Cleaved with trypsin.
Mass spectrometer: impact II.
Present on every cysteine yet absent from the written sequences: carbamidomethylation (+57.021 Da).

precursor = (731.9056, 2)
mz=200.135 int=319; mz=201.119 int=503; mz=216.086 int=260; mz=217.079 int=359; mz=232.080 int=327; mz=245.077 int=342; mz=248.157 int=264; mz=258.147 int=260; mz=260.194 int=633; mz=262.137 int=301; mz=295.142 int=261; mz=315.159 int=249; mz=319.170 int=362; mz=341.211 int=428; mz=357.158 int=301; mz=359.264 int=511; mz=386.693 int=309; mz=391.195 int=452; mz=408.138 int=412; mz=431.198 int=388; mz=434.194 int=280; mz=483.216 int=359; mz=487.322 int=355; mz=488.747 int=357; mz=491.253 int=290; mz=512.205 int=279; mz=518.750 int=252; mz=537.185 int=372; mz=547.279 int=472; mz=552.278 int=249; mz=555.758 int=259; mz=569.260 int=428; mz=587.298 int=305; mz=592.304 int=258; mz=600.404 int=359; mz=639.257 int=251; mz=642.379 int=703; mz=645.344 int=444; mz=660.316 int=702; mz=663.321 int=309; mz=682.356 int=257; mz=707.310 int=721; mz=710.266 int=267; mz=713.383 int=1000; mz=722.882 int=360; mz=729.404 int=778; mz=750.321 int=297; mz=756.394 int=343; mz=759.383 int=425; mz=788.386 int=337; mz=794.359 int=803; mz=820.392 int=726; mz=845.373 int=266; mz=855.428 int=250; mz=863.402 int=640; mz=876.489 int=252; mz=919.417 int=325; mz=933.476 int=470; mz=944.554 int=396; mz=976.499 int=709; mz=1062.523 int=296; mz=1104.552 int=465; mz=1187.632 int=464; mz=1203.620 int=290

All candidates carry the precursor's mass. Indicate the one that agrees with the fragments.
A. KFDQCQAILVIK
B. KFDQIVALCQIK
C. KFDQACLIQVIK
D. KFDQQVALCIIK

Option C, KFDQACLIQVIK.

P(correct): 99%
Assigned peaks:
y2 260.194
y3 359.264
b3 391.195
y4 487.322
b8(2+) 488.747
y5 600.404
b6 750.321
b7 863.402
y8 944.554
b8 976.499
b9 1104.552
y10 1187.632
b10 1203.620